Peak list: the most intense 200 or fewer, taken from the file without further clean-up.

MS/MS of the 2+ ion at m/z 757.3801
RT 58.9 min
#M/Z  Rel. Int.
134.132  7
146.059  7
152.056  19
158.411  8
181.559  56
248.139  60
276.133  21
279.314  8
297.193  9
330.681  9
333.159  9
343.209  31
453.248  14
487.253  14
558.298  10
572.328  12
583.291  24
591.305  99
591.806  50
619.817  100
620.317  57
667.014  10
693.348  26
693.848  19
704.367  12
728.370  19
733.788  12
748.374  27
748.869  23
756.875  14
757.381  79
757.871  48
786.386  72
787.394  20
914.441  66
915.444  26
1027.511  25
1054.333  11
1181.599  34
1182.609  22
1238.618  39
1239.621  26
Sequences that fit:
  (cam)-AFGPGLQGGNAGSPAR - 45%
Neutral mass: 1512.746 Da
Fragment assignments: [(248.139, "a2+"), (276.133, "b2+"), (333.159, "b3+"), (343.209, "y3+"), (453.248, "int. PGLQG"), (558.298, "y6+"), (591.305, "y13++"), (591.806, "y13++ isotope"), (619.817, "y14++"), (620.317, "y14++ isotope"), (693.348, "y15++"), (693.848, "y15++ isotope"), (728.370, "b7+"), (748.374, "parent-H2O++"), (748.869, "parent-H2O++ isotope"), (757.381, "parent++"), (786.386, "y9+"), (787.394, "y9+ isotope"), (914.441, "y10+"), (915.444, "y10+ isotope"), (1181.599, "y13+"), (1182.609, "y13+ isotope"), (1238.618, "y14+"), (1239.621, "y14+ isotope")]

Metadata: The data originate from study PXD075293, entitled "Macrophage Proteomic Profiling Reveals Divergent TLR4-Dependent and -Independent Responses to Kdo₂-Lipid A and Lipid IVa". Taxon: Mus musculus. Urea lysis, TCEP reduction, iodoacetamide alkylation, overnight trypsin digestion, C18 ZipTip desalting; nano-LC C18 50 cm column, 190 min gradient, Orbitrap Fusion Eclipse, positive mode, data-dependent HCD, label-free. Recorded for this sample: strain: immortalized bone-marrow-derived macrophages (iBMDM); material: cells; genotype: wild type; treatment: Pam3CSK4 priming then transfected Kdo2-lipid A (double stimulation); time: 6 h priming then 24 h transfection. The digesting enzyme was trypsin. The fragmentation method was HCD.